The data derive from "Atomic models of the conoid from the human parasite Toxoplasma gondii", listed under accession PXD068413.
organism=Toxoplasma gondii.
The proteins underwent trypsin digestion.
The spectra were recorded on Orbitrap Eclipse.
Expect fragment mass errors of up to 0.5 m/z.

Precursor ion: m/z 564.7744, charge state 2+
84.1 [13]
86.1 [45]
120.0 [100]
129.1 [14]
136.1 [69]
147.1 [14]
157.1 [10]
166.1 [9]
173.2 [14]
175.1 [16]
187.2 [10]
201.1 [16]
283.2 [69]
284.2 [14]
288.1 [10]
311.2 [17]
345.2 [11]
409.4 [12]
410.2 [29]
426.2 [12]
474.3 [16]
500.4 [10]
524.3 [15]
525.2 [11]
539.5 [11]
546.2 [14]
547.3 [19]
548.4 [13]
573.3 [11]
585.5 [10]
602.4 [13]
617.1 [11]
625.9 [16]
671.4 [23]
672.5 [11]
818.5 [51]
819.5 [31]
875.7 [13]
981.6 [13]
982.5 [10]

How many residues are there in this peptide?
8 residues in total.

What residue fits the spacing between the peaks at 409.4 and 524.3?
A residue mass of 115.0, that of aspartate (D), matches the observed gap of 114.9.

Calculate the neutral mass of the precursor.
In daltons, 1127.534, from (m/z − 1.00728) × 2.

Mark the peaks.
147.1 [y1], 409.4 [y3], 524.3 [y4], 671.4 [y5], 818.5 [y6], 981.6 [y7], 311.2 [b2], 982.5 [b7], 129.1 [y1-H2O], 283.2 [a2], 136.1 [Y immonium], 672.5 [y5 M+1], 819.5 [y6 M+1]

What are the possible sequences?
{"FYFFDYVK": "secure"}

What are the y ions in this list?
y1, y3, y4, y5, y6 and y7.

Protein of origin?
Phosphatidylserine synthase, putative (TGME49_273540, S8GA55), residues 602 to 609.